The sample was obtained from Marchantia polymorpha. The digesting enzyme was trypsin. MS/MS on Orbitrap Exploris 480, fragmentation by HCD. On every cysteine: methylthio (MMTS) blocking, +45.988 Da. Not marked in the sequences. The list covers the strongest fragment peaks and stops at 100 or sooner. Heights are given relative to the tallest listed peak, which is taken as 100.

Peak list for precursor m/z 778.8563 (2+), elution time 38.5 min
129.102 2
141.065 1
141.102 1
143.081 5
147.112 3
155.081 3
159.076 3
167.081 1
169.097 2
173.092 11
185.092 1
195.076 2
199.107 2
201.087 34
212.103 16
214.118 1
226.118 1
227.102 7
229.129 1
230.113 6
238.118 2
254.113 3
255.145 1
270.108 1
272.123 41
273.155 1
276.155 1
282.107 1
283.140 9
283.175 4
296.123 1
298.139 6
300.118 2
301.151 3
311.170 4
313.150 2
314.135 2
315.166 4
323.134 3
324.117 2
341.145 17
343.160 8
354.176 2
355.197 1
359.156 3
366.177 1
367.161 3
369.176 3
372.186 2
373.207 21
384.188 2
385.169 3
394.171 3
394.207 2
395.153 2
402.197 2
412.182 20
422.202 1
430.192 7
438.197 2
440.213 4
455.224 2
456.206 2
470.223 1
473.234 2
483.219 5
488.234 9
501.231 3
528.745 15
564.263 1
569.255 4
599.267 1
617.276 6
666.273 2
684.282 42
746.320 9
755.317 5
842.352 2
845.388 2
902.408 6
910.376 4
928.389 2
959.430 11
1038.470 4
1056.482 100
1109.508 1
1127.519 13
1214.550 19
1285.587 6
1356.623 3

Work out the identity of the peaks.
y1 at 147.112 | y2 at 276.155 | y3 at 373.207 | y4 at 488.234 | y5 at 617.276 | y6 at 746.320 | y7 at 845.388 | y8 at 902.408 | y9 at 959.430 | y10 at 1056.482 | y10^2 at 528.745 | y11 at 1127.519 | y11^2 at 564.263 | y12 at 1214.550 | y13 at 1285.587 | y14 at 1356.623 | b2 at 201.087 | b3 at 272.123 | b4 at 343.160 | b5 at 430.192 | b6 at 501.231 | y1-H2O at 129.102 | y3-H2O at 355.197 | y4-H2O at 470.223 | y5-H2O at 599.267 | y10-H2O at 1038.470 | y11-H2O at 1109.508 | b3-H2O at 254.113 | b5-H2O at 412.182 | b6-H2O at 483.219 | a2 at 173.092 | a4 at 315.166 | a5 at 402.197 | a6 at 473.234 | internal AS-H2O at 141.065 | internal AP-CO at 141.102 | internal AA at 143.081 | internal PG at 155.081 | internal AS at 159.076 | internal AP at 169.097 | internal PE-CO at 199.107 | internal PGG at 212.103 | internal GGV at 214.118 | internal APG at 226.118 | internal PE at 227.102 | internal AAS at 230.113 | internal APGG at 283.140 | internal AASA at 301.151 | internal PGGV at 311.170 | internal SAPG at 313.150 | internal EAAS at 359.156 | internal PGGVE at 440.213 | internal PGGVEE at 569.255

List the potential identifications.
AEAASAPGGVEEDPEK (firm, 99%)

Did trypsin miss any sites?
The peptide contains none.

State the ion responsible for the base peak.
m/z 1056.482 is identified as y10, representing the last 10 residues (PGGVEEDPEK), charge 1+.

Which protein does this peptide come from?
valine--tRNA ligase (AXG93_1390s1080, A0A176W9S8), residues 9 to 24.